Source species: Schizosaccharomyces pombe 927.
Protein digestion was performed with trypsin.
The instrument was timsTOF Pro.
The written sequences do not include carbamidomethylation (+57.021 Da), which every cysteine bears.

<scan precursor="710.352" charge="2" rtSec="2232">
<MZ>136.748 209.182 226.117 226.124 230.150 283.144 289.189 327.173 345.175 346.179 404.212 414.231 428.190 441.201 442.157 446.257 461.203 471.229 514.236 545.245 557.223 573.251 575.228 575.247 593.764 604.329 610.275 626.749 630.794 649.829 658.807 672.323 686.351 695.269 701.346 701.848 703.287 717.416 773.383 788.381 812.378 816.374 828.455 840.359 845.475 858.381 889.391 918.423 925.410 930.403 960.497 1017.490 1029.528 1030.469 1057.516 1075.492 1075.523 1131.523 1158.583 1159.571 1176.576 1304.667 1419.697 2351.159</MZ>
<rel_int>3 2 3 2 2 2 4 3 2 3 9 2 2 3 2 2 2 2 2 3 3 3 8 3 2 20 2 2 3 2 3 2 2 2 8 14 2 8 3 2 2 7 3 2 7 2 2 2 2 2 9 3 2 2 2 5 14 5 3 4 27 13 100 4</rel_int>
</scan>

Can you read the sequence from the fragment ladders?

The 2+ precursor ion, m/z 710.352, has neutral mass 1418.689 Da.

Reading the y ions from the C-terminus, with water plus a proton (19.018) as the start:
y ion 289.189: +270.171 = an unassigned stretch
y ion 404.212: +115.023 = D
y ion 604.329: +200.117 = possibly L/I + S, or T + V (order not shown)
y ion 717.416: +113.087 = L/I
y ion 845.475: +128.059 = Q
y ion 960.497: +115.022 = D
y ion 1075.523: +115.026 = a mass that would fit D
y ion 1176.576: +101.053 = T
y ion 1304.667: +128.091 = K
MH+ exceeds the last y ion by 115.03, corresponding to D

For the b series, read from the N-terminus and start from a proton (1.007):
b ion 345.175: +344.168 = an unassigned stretch
b ion 575.228: +230.053 = a mass that would fit D + D
b ion 703.287: +128.059 = Q
b ion 816.374: +113.087 = L/I
b ion 1131.523: +315.149 = an unassigned stretch
Step from the final b ion to the whole peptide (MH+ - H2O): 270.16 = possibly N + R (order not shown)

Reading, N- to C-terminus: DKT<115.026>DQL<200.117>D<270.171> (unresolved stretches are given as masses). L = Leu or Ile.

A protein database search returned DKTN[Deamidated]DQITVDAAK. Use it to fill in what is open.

115.026 = N[Deamidated] (calculated 115.027)
200.117 = TV (calculated 200.116)
270.171 = AAK (calculated 270.169)
Calculated mass 1418.689 Da; observed 1418.689 Da.

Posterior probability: 0.99
Annotation:
ion	m/z
b2-H2O	226.117
KT internal	230.150
y3	289.189
b3-H2O	327.173
b3	345.175
y4	404.212
y8-H2O 2+	414.231
b5-H2O	557.223
b5	575.228
y6	604.329
prec-H2O 2+	701.346
prec-NH3 2+	701.848
b6	703.287
y7	717.416
a7	788.381
b7	816.374
y8-NH3	828.455
y8	845.475
y9	960.497
y10-H2O	1057.516
y10	1075.523
b10	1131.523
y11-H2O	1158.583
y11	1176.576
y12	1304.667
prec	1419.697